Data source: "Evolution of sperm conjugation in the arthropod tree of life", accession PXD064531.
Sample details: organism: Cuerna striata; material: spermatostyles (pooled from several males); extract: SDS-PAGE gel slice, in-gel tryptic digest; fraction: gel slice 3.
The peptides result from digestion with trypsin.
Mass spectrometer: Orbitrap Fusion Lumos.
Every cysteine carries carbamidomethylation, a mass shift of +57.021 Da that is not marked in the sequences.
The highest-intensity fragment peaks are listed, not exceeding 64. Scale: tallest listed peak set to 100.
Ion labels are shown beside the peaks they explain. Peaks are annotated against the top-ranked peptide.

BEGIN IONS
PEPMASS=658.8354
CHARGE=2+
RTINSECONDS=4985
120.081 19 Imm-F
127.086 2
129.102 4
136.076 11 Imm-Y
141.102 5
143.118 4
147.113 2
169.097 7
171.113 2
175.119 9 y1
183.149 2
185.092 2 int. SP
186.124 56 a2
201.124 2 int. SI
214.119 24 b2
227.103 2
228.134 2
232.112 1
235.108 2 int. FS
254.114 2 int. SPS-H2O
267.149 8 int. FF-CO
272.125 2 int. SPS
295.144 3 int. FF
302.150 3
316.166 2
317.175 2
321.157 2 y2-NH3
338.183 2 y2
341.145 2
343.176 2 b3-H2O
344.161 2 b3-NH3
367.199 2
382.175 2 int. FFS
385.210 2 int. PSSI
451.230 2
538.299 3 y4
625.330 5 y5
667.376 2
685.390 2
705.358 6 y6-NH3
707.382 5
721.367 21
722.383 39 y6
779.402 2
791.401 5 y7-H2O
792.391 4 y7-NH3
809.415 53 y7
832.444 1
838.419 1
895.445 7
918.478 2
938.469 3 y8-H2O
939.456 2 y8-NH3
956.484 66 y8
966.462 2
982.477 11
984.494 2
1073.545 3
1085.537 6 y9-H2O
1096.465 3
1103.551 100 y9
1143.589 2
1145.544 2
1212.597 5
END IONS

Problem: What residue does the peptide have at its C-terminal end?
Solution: Arginine, i.e. R.

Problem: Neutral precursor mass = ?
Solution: Subtract 1.00728 from the m/z and multiply the result by 2: 1315.656 Da.

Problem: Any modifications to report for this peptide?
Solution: Negative.

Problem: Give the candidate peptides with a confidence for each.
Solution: {"NVFFSPSSIYR": 0.99}